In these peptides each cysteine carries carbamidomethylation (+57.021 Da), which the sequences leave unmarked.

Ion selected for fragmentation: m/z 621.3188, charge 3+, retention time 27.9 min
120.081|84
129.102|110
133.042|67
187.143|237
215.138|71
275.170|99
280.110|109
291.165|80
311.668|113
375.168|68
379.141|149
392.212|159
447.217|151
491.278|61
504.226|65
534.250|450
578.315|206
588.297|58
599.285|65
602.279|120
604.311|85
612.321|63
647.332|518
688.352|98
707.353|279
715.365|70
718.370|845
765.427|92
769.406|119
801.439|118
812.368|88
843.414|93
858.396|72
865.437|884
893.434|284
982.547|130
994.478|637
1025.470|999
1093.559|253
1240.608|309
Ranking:
* KLGAN(deam)HFVTWESVTSGK: probable
Chemical formula: C84H128N22O26 | Monoisotopic mass: 1860.9370 Da | Bonds covered: 9 of 16 | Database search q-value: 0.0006 | Source protein: Enoyl reductase (ER) domain-containing protein (PPAR00522_LOCUS15430, A0A7S0VAU5) | Protein positions: 290-306 | Neutral mass: 1860.935 Da | Residues the ladder does not order: K1-H6, S15-K17
Peak annotations: imm. F (120.081); y1-H2O (129.102); y3 (291.165); b6 2+ (311.668); y4 (392.212); y8 2+ (447.217); y5 (491.278); y6 (578.315); b6-H2O (604.311); y7 (707.353); b7 (769.406); y8 (893.434); y9 (994.478); y10 (1093.559); y11 (1240.608)

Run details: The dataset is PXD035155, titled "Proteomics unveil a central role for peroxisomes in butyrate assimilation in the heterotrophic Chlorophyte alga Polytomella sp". The origin of the sample is Polytomella sp. SAG 198.80. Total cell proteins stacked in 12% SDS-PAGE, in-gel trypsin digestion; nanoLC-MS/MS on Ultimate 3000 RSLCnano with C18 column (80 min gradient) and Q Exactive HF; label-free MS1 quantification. The sample: strain: SAG 198.80; material: cells; medium: HBP medium with butyrate (1 gC/L); time: exponential growth phase. Protease used: trypsin. The measurements were made on Q Exactive HF.